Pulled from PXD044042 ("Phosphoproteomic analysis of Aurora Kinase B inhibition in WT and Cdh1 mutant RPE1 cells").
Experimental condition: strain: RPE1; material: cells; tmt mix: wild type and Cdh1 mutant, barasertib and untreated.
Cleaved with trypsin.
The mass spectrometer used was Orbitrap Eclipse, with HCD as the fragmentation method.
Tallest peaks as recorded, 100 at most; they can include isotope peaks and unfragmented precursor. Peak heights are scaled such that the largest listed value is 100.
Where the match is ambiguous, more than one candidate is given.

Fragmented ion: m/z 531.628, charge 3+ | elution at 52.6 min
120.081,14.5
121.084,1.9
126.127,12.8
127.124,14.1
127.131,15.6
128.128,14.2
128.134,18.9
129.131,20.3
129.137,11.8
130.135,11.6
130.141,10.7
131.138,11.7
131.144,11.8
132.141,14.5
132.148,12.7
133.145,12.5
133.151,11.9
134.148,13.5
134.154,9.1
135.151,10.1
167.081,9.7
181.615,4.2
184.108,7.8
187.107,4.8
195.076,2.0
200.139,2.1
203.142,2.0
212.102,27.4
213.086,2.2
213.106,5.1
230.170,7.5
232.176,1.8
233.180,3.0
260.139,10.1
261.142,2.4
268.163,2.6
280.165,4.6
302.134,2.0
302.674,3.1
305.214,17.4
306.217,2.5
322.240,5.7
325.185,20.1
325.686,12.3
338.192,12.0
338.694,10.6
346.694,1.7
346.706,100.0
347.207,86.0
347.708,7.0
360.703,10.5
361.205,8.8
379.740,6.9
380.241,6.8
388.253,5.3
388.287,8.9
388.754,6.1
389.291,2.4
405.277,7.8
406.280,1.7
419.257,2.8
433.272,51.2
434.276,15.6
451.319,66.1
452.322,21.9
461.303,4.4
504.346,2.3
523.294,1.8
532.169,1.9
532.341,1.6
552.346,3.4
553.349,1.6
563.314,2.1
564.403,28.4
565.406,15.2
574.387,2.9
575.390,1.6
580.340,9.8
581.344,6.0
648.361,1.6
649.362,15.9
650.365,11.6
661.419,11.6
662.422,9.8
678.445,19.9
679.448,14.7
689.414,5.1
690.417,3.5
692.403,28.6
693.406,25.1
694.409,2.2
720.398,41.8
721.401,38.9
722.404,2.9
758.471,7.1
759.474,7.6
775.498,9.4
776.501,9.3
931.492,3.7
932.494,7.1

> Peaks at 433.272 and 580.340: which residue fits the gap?
The peaks are 147.068 apart, matching phenylalanine (F) with residue mass 147.068.

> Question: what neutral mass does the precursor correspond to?
The value is 1591.862 Da, the product of (m/z − 1.00728) and 3.

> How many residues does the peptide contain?
A total of 8 residues.

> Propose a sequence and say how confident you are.
[TMTpro]-QFS[Phospho]APNLK[TMTpro], 99%

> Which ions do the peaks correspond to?
451.32: y1
433.27: b1
720.40: b4-H3PO4
721.40: b4-H3PO4 isotope
564.40: y2
212.10: int(PN)
452.32: y1 isotope
129.13: reporter ion
325.19: int(PNL)
678.45: y3
128.13: reporter ion
305.21: intact tag
649.36: b3-H3PO4
127.13: reporter ion
434.28: b1 isotope
565.41: y2 isotope
679.45: y3 isotope
132.14: reporter ion
120.08: imm. F
128.13: reporter ion
127.12: reporter ion
134.15: reporter ion
126.13: reporter ion
132.15: reporter ion
133.15: reporter ion
133.15: reporter ion
131.14: reporter ion
129.14: reporter ion
131.14: reporter ion
130.14: reporter ion
650.37: b3-H3PO4 isotope
661.42: y3-NH3
130.14: reporter ion
135.15: reporter ion
662.42: y3-NH3 isotope
580.34: b2
775.50: y4
776.50: y4 isotope
134.15: reporter ion
405.28: a1
184.11: int(PN-CO)
758.47: y4-NH3
379.74: y4-NH3^2+
380.24: y4-NH3^2+ isotope
581.34: b2 isotope
388.25: y4^2+
213.11: int(PN) isotope
931.49: b6-H3PO4
552.35: a2
722.40: b4-H3PO4 2nd isotope
306.22: intact tag isotope
563.31: b2-NH3
121.08: imm. F isotope
406.28: a1 isotope
553.35: a2 isotope

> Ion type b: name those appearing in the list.
b1 and b2.

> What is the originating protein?
Isoform 3 of Kinesin-like protein KIF1B (KIF1B, O60333-3), residues 1139 to 1146.

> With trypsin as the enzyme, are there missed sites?
Zero missed sites.